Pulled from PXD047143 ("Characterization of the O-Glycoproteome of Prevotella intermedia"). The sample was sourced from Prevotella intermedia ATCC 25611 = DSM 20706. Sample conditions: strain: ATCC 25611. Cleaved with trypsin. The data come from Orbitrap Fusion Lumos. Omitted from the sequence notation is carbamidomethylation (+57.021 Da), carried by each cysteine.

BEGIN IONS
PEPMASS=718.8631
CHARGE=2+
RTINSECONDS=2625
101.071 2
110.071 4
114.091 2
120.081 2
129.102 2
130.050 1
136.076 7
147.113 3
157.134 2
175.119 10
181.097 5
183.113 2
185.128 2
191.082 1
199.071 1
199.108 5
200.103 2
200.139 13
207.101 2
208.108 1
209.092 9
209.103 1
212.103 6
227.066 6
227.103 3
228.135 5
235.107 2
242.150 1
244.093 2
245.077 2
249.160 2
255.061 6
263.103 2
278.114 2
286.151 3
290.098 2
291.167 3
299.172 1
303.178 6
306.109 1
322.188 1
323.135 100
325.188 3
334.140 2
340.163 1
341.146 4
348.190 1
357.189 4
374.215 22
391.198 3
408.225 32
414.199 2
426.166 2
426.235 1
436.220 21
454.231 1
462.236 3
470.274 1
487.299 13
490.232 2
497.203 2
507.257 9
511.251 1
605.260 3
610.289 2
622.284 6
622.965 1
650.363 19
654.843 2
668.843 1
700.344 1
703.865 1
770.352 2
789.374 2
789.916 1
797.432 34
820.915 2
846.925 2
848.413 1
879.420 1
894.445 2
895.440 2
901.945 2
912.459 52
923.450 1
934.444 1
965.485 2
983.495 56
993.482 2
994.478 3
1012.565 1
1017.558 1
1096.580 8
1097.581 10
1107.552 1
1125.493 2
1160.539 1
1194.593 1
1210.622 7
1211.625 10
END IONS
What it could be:
#1 EPNLADFYIAQR | 99%
PTMs: none; Chemical formula: C65H97N17O20; Precursor error: +1.4 ppm; Cleavages seen: 10 of 11; Observed mass: 1435.712 Da; Order taken from the database: E1-P2
Peak identities: imm. Q (101.071), imm. F (120.081), imm. Y (136.076), internal LA-CO (157.134), y1 (175.119), internal LA (185.128), a2 (199.108), internal AQ (200.103), internal NL-CO (200.139), b2-H2O (209.092), internal PN (212.103), b2 (227.103), internal NL (228.135), internal DF-CO (235.107), internal DF (263.103), y2-NH3 (286.151), internal NLA (299.172), y2 (303.178), b3-H2O (323.135), internal PNL (325.188), internal ADF (334.140), b3 (341.146), internal YIA (348.190), y3-NH3 (357.189), y3 (374.215), internal NLAD (414.199), internal DFY (426.166), a4 (426.235), b4-H2O (436.220), b4 (454.231), y4-NH3 (470.274), y4 (487.299), internal ADFY (497.203), b5-H2O (507.257), internal PNLAD (511.251), b6-H2O (622.284), y5 (650.363), y6 (797.432), y7-H2O (894.445), y7-NH3 (895.440), y7 (912.459), y8-H2O (965.485), y8 (983.495), y9 (1096.580), y9 iso1 (1097.581), y10 (1210.622), y10 iso1 (1211.625)